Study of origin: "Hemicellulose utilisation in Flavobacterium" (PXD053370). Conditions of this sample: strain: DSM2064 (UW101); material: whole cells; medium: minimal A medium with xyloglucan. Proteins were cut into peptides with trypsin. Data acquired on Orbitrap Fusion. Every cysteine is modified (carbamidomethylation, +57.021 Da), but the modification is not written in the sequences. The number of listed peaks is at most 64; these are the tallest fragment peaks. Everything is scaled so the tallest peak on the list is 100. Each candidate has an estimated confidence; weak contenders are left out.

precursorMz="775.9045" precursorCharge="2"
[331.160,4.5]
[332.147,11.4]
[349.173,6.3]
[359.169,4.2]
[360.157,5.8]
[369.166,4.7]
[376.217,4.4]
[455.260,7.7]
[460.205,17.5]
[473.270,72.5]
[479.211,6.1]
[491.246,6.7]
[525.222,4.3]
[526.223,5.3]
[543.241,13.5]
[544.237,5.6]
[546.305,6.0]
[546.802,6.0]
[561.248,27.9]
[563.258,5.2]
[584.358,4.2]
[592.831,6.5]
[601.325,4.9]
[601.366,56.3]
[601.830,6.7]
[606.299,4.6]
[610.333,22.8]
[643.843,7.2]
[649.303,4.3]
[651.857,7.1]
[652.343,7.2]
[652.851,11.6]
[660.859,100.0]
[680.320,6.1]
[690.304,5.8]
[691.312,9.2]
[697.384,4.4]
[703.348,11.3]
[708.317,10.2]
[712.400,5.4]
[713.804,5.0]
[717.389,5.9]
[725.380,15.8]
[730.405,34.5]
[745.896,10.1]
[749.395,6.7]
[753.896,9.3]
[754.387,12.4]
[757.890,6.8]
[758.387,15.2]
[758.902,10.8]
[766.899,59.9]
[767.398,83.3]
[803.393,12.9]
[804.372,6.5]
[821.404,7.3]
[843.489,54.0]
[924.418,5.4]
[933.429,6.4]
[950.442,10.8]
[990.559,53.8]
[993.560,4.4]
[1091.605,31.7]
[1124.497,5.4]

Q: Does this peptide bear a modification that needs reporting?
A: Nope.

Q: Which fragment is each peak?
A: 376.217 [y3]; 473.270 [y4]; 601.366 [y5]; 730.405 [y6]; 843.489 [y7]; 990.559 [y8]; 1091.605 [y9]; 546.305 [y9++]; 610.333 [y10++]; 660.859 [y11++]; 725.380 [y12++]; 332.147 [b3]; 460.205 [b4]; 561.248 [b5]; 708.317 [b6]; 821.404 [b7]; 950.442 [b8]; 455.260 [y4-H2O]; 712.400 [y6-H2O]; 601.325 [y10-H2O++]; 651.857 [y11-H2O++]; 652.343 [y11-NH3++]; 543.241 [b5-H2O]; 690.304 [b6-H2O]; 803.393 [b7-H2O]; 804.372 [b7-NH3]; 680.320 [a6]; 766.899 [prec-H2O++]; 767.398 [prec-NH3++]; 331.160 [int(TQT)]; 491.246 [int(TFLE)]; 546.802 [y9++ isotope]; 601.830 [y10-H2O++ isotope]

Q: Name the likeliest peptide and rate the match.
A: TETQTFLEKPTQK (very strong, 99%)